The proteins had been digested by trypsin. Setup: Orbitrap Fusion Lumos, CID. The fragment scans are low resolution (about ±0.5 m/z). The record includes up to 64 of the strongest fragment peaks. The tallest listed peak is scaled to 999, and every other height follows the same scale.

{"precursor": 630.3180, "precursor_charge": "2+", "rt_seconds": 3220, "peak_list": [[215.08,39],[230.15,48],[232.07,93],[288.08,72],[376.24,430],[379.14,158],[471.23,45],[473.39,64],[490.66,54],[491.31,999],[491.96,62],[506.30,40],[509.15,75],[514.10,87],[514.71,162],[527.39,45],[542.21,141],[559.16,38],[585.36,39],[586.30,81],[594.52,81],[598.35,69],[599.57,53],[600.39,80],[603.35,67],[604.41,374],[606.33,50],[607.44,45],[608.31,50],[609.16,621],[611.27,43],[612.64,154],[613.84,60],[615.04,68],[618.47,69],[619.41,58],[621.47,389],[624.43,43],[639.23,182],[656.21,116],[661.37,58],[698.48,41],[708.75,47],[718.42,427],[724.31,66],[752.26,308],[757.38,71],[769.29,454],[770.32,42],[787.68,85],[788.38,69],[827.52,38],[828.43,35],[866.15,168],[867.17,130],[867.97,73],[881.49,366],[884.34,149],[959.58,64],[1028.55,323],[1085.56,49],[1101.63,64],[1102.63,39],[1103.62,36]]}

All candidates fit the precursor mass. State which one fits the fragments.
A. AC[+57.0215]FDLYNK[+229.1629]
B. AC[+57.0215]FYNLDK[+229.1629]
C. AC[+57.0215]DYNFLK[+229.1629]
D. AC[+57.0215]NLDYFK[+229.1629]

Pick B, AC[+57.0215]FYNLDK[+229.1629]. b and y ion matches: 11 for A, 14 for B, 7 for C and 6 for D.

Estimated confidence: 99%
Peaks accounted for: y(1) +K[+229.1629] = 376.24; y(2) +D = 491.31; y(3) +L = 604.41; y(4) +N = 718.42; y(5) +Y = 881.49; y(6) +F = 1028.55; y(6)(2+) = 514.71; b(2) +AC[+57.0215] = 232.07; b(3) +F = 379.14; b(4) +Y = 542.21; b(5) +N = 656.21; b(6) +L = 769.29; b(7) +D = 884.34; b(5)-17 = 639.23; b(6)-17 = 752.26; prec-18(2+) = 621.47; b(6)+i = 770.32